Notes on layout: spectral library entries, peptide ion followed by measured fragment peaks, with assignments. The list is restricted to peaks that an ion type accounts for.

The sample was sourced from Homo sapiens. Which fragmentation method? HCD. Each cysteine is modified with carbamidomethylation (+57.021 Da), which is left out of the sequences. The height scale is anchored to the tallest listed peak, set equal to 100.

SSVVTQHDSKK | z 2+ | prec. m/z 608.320
256.1287 = 100 "b3-H2O"; 843.4290 = 80 "y7"; 614.3243 = 44 "y5"; 129.1021 = 42 "y1-H2O"; 942.4949 = 39 "y8";
175.0709 = 36 "b2"; 274.1388 = 28 "b3"; 147.1124 = 23 "y1"; 468.2180 = 22 "int HDSK"; 253.0927 = 20 "int HD";
362.2389 = 19 "y3"; 477.2637 = 18 "y4"; 742.3774 = 16 "y6"; 521.2844 = 16 "y9²⁺"; 110.0709 = 16 "immonium H";
1041.5558 = 13 "y9"; 596.3110 = 13 "y5-H2O"; 482.1975 = 12 "int TQHD"; 130.0858 = 11 "y1-NH3"; 459.2543 = 11 "y4-H2O";
422.2178 = 9 "y7²⁺"; 725.3549 = 7 "y6-NH3"; 147.0760 = 7 "a2"; 216.1344 = 7 "int SK"
Reliability: very high

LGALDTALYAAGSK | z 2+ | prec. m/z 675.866
136.0757 = 100 "immonium Y"; 171.1128 = 73 "b2"; 242.1498 = 72 "b3"; 996.5012 = 68 "y10"; 147.1127 = 67 "y1";
129.1024 = 53 "y1-H2O"; 881.4732 = 36 "y9"; 130.0863 = 34 "y1-NH3"; 780.4247 = 31 "y8"; 709.3851 = 28 "y7";
596.3044 = 25 "y6"; 1109.5857 = 23 "y11"; 433.2408 = 22 "y5"; 1237.6412 = 19 "y13"; 362.2037 = 18 "y4";
470.2616 = 17 "b5"; 978.4893 = 15 "y10-H2O"; 291.1660 = 15 "y3"; 357.1768 = 13 "int GALD"; 143.1181 = 7 "a2"
Reliability: very high

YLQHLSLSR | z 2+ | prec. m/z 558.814
712.4120 = 100 "y6"; 840.4714 = 72 "y7"; 249.1604 = 69 "a2"; 575.3533 = 68 "y5"; 462.2688 = 63 "y4";
136.0762 = 56 "immonium Y"; 412.2281 = 47 "y7-NH3²⁺"; 411.7341 = 46 "y7-H2O²⁺"; 356.7096 = 37 "y6²⁺"; 477.2808 = 23 "y8²⁺";
277.1555 = 23 "b2"; 420.7393 = 16 "y7²⁺"; 823.4427 = 16 "y7-NH3"; 175.1196 = 16 "y1"; 110.0720 = 13 "immonium H";
201.1244 = 12 "int LS"; 173.1289 = 11 "int LS-CO"; 550.3001 = 9 "prec-NH3²⁺"; 262.1512 = 9 "y2"; 542.2747 = 9 "b4";
405.2139 = 9 "b3"; 655.3569 = 8 "b5"; 514.2787 = 8 "a4"; 375.2368 = 8 "y3"; 251.1506 = 6 "int HL";
242.1503 = 6 "int LQ"; 379.2093 = 6 "int LQH"; 822.4565 = 5 "y7-H2O"; 549.8102 = 5 "prec-H2O²⁺"; 627.3636 = 5 "a5";
245.1250 = 5 "y2-NH3"; 183.1133 = 4 "int LS-H2O"; 223.1555 = 4 "int HL-CO"; 953.5605 = 4 "y8"; 695.3856 = 3 "y6-NH3";
266.1253 = 3 "int QH"
Reliability: very high

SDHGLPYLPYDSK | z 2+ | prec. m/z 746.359
982.4881 = 100 "y8"; 609.2875 = 100 "y5"; 510.2306 = 81 "b5"; 397.1464 = 79 "b4"; 110.0716 = 43 "immonium H";
234.1449 = 38 "y2"; 129.1024 = 29 "y1-H2O"; 482.2371 = 28 "a5"; 883.4332 = 23 "b8"; 340.1254 = 22 "b3";
147.1127 = 22 "y1"; 645.3291 = 21 "y11²⁺"; 1152.5939 = 21 "y10"; 322.1143 = 18 "b3-H2O"; 722.3713 = 16 "y6";
376.1506 = 16 "int PYD"; 130.0865 = 15 "y1-NH3"; 195.0876 = 15 "int HG"; 770.3451 = 15 "b7"; 349.1709 = 13 "y3";
136.0757 = 13 "immonium Y"; 492.2198 = 12 "b5-H2O"; 308.1721 = 11 "int HGL"; 591.2775 = 10 "y5-H2O"; 374.2064 = 8 "int LPY";
1095.5750 = 8 "y9"; 885.4345 = 7 "y7"; 261.1243 = 7 "int PY"; 379.1368 = 7 "b4-H2O"; 749.3537 = 7 "int PYLPYD";
737.3535 = 7 "prec-H2O²⁺"; 855.4373 = 6 "a8"; 216.1346 = 6 "y2-H2O"; 463.1844 = 6 "int PYDS"; 1258.5812 = 6 "b11"
Reliability: very high